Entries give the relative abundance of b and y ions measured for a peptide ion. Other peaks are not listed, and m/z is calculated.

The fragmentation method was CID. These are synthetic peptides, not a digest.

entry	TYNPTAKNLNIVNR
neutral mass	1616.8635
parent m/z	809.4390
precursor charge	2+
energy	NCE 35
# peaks
265.118;7 b2
289.162;6 y2
379.161;4 b3
388.230;13 y3
476.214;1 b4
485.793;4 y8++
501.314;10 y4
502.264;2 b9++
521.312;9 y9++
559.285;2 b10++
571.836;6 y10++
577.262;9 b5
615.357;22 y5
620.362;100 y11++
648.299;12 b6
665.362;2 b12++
677.383;81 y12++
728.441;20 y6
758.915;7 y13++
776.394;3 b7
842.484;77 y7
890.437;7 b8
970.579;56 y8
1003.521;4 b9
1041.616;25 y9
1117.564;4 b10
1142.664;7 y10
1230.648;6 b11
1239.717;56 y11
1329.716;2 b12
1353.760;6 y12
1443.759;2 b13
//

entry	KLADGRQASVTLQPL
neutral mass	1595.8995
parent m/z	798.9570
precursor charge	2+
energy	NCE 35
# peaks
229.155;1 y2
242.186;2 b2
313.223;3 b3
357.213;2 y3
385.219;1 b7++
428.250;33 b4
464.254;1 b9++
470.297;1 y4
485.272;2 b5
564.312;3 b11++
571.345;7 y5
585.336;3 y11++
620.854;8 b12++
641.373;3 b6
670.413;7 y6
678.367;6 y13++
684.883;100 b13++
733.410;90 b14++
734.910;20 y14++
757.445;8 y7
769.432;2 b7
828.483;1 y8
840.469;2 b8
956.541;4 y9
1026.569;6 b10
1112.642;2 y10
1127.617;1 b11
1169.664;52 y11
1240.701;6 b12
1284.691;1 y12
1355.728;1 y13
1368.759;7 b13
1465.812;1 b14
1468.812;3 y14
//

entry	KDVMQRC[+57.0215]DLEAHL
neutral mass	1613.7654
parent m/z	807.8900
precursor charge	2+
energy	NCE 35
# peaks
244.129;1 b2
269.161;6 y2
340.198;7 y3
343.198;2 b3
349.179;1 y6++
429.195;1 y7++
469.241;2 y4
474.238;1 b4
507.245;1 y8++
517.231;6 b8++
571.275;2 y9++
582.325;14 y5
602.297;2 b5
638.295;2 b10++
673.813;9 b11++
686.329;35 y11++
697.352;1 y6
742.343;100 b12++
743.842;39 y12++
758.398;4 b6
857.382;3 y7
918.428;1 b7
1013.483;3 y8
1033.455;21 b8
1141.542;1 y9
1146.539;8 b9
1272.582;1 y10
1275.582;22 b10
1346.619;23 b11
1371.651;3 y11
1486.678;1 y12
//

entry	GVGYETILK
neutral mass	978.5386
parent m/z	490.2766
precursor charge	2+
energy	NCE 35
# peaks
147.113;2 y1
157.097;11 b2
214.119;3 b3
260.197;3 y2
302.189;1 y5++
373.281;1 y3
377.182;5 b4
383.721;1 y6++
412.232;6 y7++
461.766;1 y8++
474.329;4 y4
506.225;1 b5
603.371;16 y5
607.272;1 b6
720.356;2 b7
766.435;7 y6
823.456;100 y7
833.440;6 b8
//

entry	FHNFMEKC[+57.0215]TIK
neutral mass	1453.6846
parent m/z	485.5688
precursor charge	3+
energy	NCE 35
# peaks
143.071;1 b2++
147.113;11 y1
181.126;1 y3++
200.092;3 b3++
260.197;4 y2
261.141;3 y4++
285.135;48 b2
325.189;9 y5++
339.147;3 b5++
361.245;2 y3
389.710;8 y6++
399.178;10 b3
455.230;12 y7++
467.716;67 b7++
521.275;16 y4
546.246;10 b4
585.786;100 y9++
598.255;16 b9++
649.370;13 y5
654.315;94 y10++
654.797;94 b10++
677.286;11 b5
778.413;14 y6
806.329;22 b6
909.453;6 y7
934.424;2 b7
1056.522;1 y8
1094.455;1 b8
1170.565;1 y9
1195.502;1 b9
//

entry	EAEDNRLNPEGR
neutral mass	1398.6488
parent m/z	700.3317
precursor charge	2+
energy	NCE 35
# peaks
201.087;1 b2
232.140;15 y2
330.130;1 b3
343.185;1 y6++
358.154;1 b6++
361.183;1 y3
414.696;1 b7++
445.157;1 b4
458.236;15 y4
478.257;100 y8++
520.244;1 b9++
535.771;8 y9++
559.199;1 b5
572.279;9 y5
584.765;1 b10++
600.292;2 y10++
635.810;34 y11++
685.363;10 y6
715.301;2 b6
828.385;2 b7
841.464;2 y7
942.428;11 b8
1039.480;1 b9
1070.534;1 y9
1168.523;15 b10
1199.576;1 y10
1225.544;3 b11
//